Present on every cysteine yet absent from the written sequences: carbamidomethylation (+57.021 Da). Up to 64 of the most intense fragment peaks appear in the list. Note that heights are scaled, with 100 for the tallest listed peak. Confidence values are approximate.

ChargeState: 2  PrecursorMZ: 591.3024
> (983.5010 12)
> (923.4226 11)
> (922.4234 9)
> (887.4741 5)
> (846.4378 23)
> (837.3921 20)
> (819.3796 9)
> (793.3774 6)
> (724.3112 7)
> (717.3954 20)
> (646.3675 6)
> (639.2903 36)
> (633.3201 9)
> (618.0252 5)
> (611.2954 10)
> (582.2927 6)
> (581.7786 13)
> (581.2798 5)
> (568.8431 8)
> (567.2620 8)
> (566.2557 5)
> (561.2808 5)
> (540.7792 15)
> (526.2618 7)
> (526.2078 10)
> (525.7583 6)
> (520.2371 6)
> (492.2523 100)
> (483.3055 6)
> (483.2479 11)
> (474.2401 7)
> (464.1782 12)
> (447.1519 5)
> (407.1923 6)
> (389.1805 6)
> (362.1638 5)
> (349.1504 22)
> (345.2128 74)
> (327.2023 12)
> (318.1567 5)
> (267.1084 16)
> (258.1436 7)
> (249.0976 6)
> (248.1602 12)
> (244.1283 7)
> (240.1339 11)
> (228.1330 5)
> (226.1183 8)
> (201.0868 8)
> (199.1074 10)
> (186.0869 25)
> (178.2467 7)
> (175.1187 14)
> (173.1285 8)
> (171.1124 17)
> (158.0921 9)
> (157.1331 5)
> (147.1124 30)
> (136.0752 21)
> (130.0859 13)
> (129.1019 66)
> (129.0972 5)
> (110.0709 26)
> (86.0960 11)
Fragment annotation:
86.0960: imm L/I
110.0709: imm H
129.1019: y1-H2O
130.0859: y1-NH3
147.1124: y1
171.1124: a2
199.1074: b2
201.0868: internal EA
248.1602: y2
249.0976: internal HE-H2O
267.1084: internal HE
318.1567: b3-H2O
327.2023: y3-H2O
345.2128: y3
483.2479: y9-H2O 2+
492.2523: y9 2+
540.7792: y10 2+
582.2927: parent-H2O 2+
717.3954: y7
724.3112: b7
819.3796: b8-H2O
837.3921: b8
846.4378: y8
983.5010: y9
Peptide call: TPHEAMGIPTK
P(correct): 0.99
Modified residues: none
Formula: C51H84N14O16S
Theoretical neutral mass: 1180.5910 Da
Precursor error: -0.7 ppm
Share of listed intensity explained: 59%
Species: Prevotella intermedia
Order taken from the database: A5-G7

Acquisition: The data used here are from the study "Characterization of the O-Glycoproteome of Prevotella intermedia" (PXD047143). Sample: Prevotella intermedia ATCC 25611 = DSM 20706. Recorded for this sample: strain: ATCC 25611. The protease used was trypsin. MS/MS acquired on Orbitrap Fusion Lumos.